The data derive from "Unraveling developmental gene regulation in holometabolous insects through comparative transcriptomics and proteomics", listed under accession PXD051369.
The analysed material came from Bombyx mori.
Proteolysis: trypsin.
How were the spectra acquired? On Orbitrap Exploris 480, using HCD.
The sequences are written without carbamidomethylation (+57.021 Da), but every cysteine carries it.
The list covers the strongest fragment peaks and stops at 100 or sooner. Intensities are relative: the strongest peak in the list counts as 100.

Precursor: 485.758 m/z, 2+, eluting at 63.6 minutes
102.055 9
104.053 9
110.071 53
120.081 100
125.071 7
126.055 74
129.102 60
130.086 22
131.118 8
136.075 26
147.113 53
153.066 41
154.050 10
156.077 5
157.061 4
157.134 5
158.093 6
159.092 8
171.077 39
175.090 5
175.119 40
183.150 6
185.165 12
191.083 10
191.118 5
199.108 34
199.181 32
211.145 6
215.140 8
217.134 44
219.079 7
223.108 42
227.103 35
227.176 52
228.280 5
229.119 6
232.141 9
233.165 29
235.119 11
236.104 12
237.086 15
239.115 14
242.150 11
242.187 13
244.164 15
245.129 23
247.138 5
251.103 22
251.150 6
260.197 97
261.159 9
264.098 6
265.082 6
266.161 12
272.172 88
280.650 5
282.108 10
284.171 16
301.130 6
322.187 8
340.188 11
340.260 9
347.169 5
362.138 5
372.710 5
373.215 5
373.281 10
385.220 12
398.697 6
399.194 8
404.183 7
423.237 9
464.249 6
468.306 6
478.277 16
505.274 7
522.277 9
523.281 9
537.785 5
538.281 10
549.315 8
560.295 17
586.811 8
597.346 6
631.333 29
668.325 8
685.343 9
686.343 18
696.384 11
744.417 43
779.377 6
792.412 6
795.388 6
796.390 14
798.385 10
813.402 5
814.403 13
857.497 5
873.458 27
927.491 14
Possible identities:
1. PELAHTFR | firm
Modified residues: none | Elemental formula: C44H67N13O12 | Intensity explained: 26% | Bonds covered: 7 of 7 | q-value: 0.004 | Cleavage: one end was not made by the enzyme | Residues whose order the peaks leave open: none
Peak assignments:
102.055,imm E
110.071,imm H
120.081,imm F
158.093,y(1)-NH3
175.119,y(1)
199.108,a(2)
227.103,b(2)
280.650,y(4)^2
322.187,y(2)
340.188,b(3)
372.710,y(6)^2
398.697,b(7)^2
423.237,y(3)
560.295,y(4)
631.333,y(5)
744.417,y(6)
796.390,b(7)
873.458,y(7)